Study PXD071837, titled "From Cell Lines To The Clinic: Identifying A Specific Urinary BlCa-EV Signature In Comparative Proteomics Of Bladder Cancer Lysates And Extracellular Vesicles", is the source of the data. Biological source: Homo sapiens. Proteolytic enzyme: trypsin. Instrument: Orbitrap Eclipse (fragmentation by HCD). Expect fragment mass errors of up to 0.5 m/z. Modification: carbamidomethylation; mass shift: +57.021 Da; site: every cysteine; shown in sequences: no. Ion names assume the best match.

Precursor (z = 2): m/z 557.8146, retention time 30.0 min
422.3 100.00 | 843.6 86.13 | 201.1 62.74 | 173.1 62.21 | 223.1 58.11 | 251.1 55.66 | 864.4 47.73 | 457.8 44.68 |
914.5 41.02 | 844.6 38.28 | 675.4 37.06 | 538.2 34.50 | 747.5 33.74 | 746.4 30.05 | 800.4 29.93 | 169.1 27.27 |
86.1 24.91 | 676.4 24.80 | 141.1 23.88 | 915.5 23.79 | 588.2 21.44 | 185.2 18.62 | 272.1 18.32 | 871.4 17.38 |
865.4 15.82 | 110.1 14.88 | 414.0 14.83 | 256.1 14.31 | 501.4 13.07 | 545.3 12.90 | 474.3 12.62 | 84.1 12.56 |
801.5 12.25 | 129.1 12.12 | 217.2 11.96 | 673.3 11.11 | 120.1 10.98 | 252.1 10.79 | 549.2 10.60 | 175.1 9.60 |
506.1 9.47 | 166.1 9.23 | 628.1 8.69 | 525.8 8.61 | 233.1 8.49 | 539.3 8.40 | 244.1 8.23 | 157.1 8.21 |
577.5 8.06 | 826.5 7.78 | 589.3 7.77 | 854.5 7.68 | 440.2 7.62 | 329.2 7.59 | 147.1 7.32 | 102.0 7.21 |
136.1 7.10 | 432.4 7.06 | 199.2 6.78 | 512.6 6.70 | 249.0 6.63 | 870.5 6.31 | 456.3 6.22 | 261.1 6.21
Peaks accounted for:
  86.1 imm L/I
  157.1 y1-H2O
  173.1 a2
  175.1 y1
  201.1 b2
  244.1 a3
  256.1 y2-H2O
  272.1 b3
  329.2 y6-H2O 2+
  422.3 y8 2+ or b5-H2O
  440.2 b5
  457.8 y9 2+
  501.4 y4
  588.2 y5
  589.3 y5 isotope
  675.4 y6
  746.4 y7
  826.5 y8-NH3
  843.6 y8
  844.6 y8 isotope
  914.5 y9
  915.5 y9 isotope
Proposed sequence: TVAPASSLNVR [very high, 99%]
PTMs: none
Chemical formula: C47H83N15O16
Calculated monoisotopic mass: 1113.6142 Da
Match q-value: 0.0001
Observed mass: 1113.615 Da